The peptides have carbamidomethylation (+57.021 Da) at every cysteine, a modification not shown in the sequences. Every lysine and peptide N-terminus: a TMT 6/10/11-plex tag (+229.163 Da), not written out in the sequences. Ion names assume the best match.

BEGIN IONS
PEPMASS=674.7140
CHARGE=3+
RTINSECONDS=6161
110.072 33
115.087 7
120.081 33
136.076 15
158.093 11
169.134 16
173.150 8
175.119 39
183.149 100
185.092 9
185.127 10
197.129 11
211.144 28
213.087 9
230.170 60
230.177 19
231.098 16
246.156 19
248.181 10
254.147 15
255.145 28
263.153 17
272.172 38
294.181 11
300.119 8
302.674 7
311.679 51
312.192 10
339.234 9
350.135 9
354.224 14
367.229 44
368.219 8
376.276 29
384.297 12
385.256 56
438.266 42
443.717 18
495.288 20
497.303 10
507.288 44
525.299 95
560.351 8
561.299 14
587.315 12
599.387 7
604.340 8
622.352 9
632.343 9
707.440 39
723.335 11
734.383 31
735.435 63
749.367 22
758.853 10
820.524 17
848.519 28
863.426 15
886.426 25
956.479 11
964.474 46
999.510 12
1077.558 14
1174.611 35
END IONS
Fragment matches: 175.119 (y1 +R), 272.172 (y2 +P), 385.256 (y3 +I), 587.315 (y5 +SD), 734.383 (y6 +F), 863.426 (y7 +E), 964.474 (y8 +T), 1077.558 (y9 +I), 1174.611 (y10 +P), 367.229 (b1 +H), 438.266 (b2 +A), 525.299 (b3 +S), 263.153 (b3^2), 622.352 (b4 +P), 311.679 (b4^2), 735.435 (b5 +I), 368.219 (b5^2), 848.519 (b6 +L), 158.093 (y1-NH3), 255.145 (y2-NH3), 507.288 (b3-H2O), 254.147 (b3-H2O^2), 604.340 (b4-H2O), 302.674 (b4-H2O^2), 339.234 (a1), 497.303 (a3), 707.440 (a5), 820.524 (a6), 183.149 (internal PI-CO), 185.092 (internal SP), 211.144 (internal PI), 213.087 (internal TE-H2O), 231.098 (internal TE), 294.181 (internal PIT-H2O), 312.192 (internal PIT), 350.135 (internal FSD), 110.072 (immonium H), 120.081 (immonium F), 230.170 (intact tag)
Candidates: {"HASPILPITEFSDIPR": 0.99}
PTMs: only the fixed ones
Formula: C90[13C]4H149N22[15N]O26
Precursor mass error: +2.6 ppm
Bonds covered: 14 of 15
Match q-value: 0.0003
Observed mass: 2021.120 Da
Residues whose order the peaks leave open: S12-D13

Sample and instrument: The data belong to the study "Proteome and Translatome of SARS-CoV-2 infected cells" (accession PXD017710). The analysed material came from Homo sapiens. Experimental condition: run type: fraction series; material: cells; fraction: 5. Proteolytic enzyme: trypsin. MS instrument: Q Exactive HF | fragmentation: HCD.